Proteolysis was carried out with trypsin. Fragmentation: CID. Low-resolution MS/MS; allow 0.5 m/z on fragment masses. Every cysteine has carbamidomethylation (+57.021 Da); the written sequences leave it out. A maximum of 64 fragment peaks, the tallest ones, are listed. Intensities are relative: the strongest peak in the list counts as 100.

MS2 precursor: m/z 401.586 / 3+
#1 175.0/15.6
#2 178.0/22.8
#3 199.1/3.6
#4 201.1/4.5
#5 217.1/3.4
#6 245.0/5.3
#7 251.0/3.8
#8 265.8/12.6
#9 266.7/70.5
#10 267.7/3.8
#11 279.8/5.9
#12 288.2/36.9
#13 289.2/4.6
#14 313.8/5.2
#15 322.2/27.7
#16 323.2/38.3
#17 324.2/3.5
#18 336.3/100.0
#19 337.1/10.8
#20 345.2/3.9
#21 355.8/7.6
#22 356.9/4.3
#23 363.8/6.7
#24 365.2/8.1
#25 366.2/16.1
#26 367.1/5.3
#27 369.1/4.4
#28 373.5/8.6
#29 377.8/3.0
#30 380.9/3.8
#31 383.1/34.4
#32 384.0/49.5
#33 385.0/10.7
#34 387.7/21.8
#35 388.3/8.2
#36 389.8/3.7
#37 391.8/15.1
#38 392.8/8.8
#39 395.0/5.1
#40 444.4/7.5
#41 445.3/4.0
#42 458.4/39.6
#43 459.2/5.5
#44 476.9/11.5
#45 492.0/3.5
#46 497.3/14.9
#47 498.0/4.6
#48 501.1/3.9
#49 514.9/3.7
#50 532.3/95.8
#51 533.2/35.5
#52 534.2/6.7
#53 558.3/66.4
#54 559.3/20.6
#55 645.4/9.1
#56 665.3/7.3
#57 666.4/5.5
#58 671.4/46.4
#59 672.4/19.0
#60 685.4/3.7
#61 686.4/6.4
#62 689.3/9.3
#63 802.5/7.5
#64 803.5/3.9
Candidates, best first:
  LHPPLIMLLR (99%)
Chemical formula: C57H99N15O11S | Calculated monoisotopic mass: 1201.7369 Da | Bond coverage: 6 of 9 | Neutral mass: 1201.736 Da
Marked peaks: 175.0 [y1], 201.1 [y3^2], 251.0 [b2], 266.7 [y4^2], 279.8 [b5^2], 288.2 [y2], 323.2 [y5^2], 336.3 [b6^2], 458.4 [b8^2], 476.9 [y8^2], 514.9 [b9^2], 532.3 [y4], 533.2 [y4 13C], 558.3 [b5], 559.3 [b5 13C], 645.4 [y5], 671.4 [b6], 672.4 [b6 13C], 802.5 [b7], 803.5 [b7 13C]